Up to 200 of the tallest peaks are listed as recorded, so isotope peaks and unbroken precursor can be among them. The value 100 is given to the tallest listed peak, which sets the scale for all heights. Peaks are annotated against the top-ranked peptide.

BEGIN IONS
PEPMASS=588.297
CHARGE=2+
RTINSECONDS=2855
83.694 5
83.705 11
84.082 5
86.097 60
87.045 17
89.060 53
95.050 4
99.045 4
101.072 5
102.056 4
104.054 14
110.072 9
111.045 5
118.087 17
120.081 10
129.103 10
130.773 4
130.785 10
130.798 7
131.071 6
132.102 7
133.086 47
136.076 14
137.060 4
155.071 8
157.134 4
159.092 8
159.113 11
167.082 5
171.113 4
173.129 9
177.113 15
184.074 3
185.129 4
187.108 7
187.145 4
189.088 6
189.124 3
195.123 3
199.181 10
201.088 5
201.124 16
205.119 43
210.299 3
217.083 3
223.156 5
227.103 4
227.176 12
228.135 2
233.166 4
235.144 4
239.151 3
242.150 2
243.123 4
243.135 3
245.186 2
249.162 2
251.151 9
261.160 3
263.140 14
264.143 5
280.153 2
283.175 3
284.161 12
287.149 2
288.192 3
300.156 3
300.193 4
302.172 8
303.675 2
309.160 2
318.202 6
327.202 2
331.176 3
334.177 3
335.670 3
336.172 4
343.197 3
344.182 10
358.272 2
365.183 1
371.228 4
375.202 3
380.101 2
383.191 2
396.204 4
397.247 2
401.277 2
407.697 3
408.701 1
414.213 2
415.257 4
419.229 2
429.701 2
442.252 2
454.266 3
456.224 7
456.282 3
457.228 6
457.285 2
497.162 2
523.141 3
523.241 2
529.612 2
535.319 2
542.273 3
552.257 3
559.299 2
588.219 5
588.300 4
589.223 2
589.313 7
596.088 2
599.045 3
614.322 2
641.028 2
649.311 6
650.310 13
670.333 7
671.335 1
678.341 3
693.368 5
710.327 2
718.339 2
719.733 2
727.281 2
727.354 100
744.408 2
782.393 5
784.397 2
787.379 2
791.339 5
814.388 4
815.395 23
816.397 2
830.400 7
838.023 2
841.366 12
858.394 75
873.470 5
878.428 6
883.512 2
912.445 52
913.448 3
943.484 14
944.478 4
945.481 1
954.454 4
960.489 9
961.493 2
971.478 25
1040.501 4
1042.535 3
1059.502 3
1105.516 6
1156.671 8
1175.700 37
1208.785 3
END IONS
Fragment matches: 118.087 is y1+ +V, 205.119 is y2+ +S, 318.202 is y3+ +L, 251.151 is b2+ +HL, 414.213 is b3+ +Y, 542.273 is b4+ +Q, 670.333 is b5+ +Q, 335.670 is b5++, 727.354 is b6+ +G, 858.394 is b7+ +M, 429.701 is b7++, 971.478 is b8+ +L, 187.108 is y2-H2O+, 300.193 is y3-H2O+, 396.204 is b3-H2O+, 710.327 is b6-NH3+, 841.366 is b7-NH3+, 954.454 is b8-NH3+, 1040.501 is b9-H2O+, 223.156 is a2+, 830.400 is a7+, 943.484 is a8+, 588.300 is precursor++, 86.097 is imm(L/I), 101.072 is imm(Q), 104.054 is imm(M), 110.072 is imm(H), 136.076 is imm(Y), 671.335 is b5+ iso1
ID: HLYQQGMLSV
Reliability: 99%
Calculated monoisotopic mass: 1174.5805 Da
Matched intensity: 37%
Bond coverage: 8 of 9
Precursor neutral mass: 1174.579 Da

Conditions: Species sampled: Homo sapiens. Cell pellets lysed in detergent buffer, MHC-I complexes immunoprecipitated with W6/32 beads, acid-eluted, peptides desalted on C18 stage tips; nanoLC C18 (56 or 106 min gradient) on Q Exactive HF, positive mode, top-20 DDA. The sample: strain: hiPSC22; material: cells; treatment: interferon gamma; dose: 40 ng/mL; time: 72 hours; extract: MHC class I immunoprecipitation (W6/32). The experiment did not involve protease digestion of the sample. Note that the instrument was Q Exactive HF.